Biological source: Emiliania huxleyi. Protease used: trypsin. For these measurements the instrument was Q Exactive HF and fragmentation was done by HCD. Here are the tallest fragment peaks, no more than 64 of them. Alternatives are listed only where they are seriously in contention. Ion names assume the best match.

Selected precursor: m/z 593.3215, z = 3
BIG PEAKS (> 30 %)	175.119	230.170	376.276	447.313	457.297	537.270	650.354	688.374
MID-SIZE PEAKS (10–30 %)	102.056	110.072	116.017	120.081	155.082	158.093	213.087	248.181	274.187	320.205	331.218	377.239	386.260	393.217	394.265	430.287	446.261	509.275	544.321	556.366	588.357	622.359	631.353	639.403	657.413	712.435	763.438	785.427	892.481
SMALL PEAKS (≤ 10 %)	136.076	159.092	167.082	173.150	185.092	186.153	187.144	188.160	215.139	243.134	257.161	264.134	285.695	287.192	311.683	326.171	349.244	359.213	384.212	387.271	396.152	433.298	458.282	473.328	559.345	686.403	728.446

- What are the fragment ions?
  - y1, 175.119
- y2, 274.187
- y5, 544.321
- y6, 631.353
- y7, 688.374
- y8, 785.427
- y8++, 393.217
- b1, 377.239
- b2, 537.270
- b3, 650.354
- b4, 763.438
- b5, 892.481
- y1-NH3, 158.093
- y2-NH3, 257.161
- y8-H2O++, 384.212
- a1, 349.244
- a2, 509.275
- a3, 622.359
- PG internal, 155.082
- LE-CO internal, 215.139
- LE internal, 243.134
- imm E, 102.056
- imm F, 120.081
- cleaved tag, 230.170

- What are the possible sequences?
  (tmt)-FC(cam)ILETPGSGNVVR, probability 99%